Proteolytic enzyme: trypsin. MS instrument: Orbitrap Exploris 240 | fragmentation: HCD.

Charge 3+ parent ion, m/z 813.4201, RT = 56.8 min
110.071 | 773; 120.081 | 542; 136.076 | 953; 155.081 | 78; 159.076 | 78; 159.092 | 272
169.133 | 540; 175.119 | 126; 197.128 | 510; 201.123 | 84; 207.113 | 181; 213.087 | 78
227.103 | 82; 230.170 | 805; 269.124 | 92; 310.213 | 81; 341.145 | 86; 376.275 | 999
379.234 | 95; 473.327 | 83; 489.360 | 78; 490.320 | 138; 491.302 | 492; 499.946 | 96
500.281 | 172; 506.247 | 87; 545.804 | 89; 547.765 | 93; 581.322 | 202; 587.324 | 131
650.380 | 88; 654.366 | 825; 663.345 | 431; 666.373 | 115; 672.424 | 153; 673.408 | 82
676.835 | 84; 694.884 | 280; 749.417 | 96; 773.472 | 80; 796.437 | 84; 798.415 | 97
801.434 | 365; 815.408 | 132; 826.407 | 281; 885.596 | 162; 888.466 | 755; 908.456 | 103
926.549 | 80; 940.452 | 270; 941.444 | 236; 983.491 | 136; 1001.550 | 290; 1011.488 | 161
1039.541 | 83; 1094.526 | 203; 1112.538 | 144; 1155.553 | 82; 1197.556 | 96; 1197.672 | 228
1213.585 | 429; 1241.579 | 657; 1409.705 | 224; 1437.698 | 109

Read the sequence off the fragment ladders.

Precursor m/z = 813.4201, charge = 3+, neutral mass = 2437.238 Da.

y ions in order from the C-terminus, measured from water plus a proton (19.018):
y1 376.275: +357.257 = K(+229.16)
y2 491.302: +115.027 = D
y3 654.366: +163.064 = Y
y4 801.434: +147.068 = F
y5 888.466: +87.032 = S
y6 1001.550: +113.084 = L/I
y8 1197.672: +196.122 = a gap that may be P + V (this step gives no order)
Step from the final y ion to the whole peptide (MH+): 1240.57 = residues not identified by this step

Reading from the N-terminal end, the b series starts at a proton (1.007):
b 500.281: +499.274 = residues not identified by this step
b 663.345: +163.064 = Y
b 826.407: +163.062 = Y
b 940.452: +114.045 = N
b 1011.488: +71.036 = A
b 1112.538: +101.050 = T
b 1241.579: +129.041 = E
b 1437.698: +196.119 = a gap that may be P + V (this step gives no order)

Combined: <gap 499.274>YYNATE<gap 196.119>LSFYDK[TMT6plex]. These steps give only the mass of each gap. Mass does not tell L from I, so L stands for either.

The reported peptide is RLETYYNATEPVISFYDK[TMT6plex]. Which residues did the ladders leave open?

RLET weighs 499.275, for the gap of 499.274.
PV weighs 196.121, for the gap of 196.119.
Total: 2437.237 Da calculated, 2437.238 Da from the precursor.

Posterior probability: 99%
What each peak is:
* 376.275 = y1+
* 136.076 = Imm-Y
* 654.366 = y3+
* 230.170 = cleaved tag
* 888.466 = y5+
* 1241.579 = b10+
* 120.081 = Imm-F
* 169.133 = int(PV-CO)
* 197.128 = int(PV)
* 491.302 = y2+
* 663.345 = b5+
* 1213.585 = a10+
* 801.434 = y4+
* 1001.550 = y6+
* 826.407 = b6+
* 940.452 = b7+
* 1197.672 = y8+
* 1409.705 = a12+
* 1094.526 = b9-H2O+
* 500.281 = b4+
* 1011.488 = b8+
* 1112.538 = b9+
* 983.491 = a8+
* 1437.698 = b12+
* 798.415 = y12-NH3++
* 547.765 = b9-H2O++
* 506.247 = b8++
* 201.123 = int(IS)
* 227.103 = int(EP)
* 310.213 = int(PVI)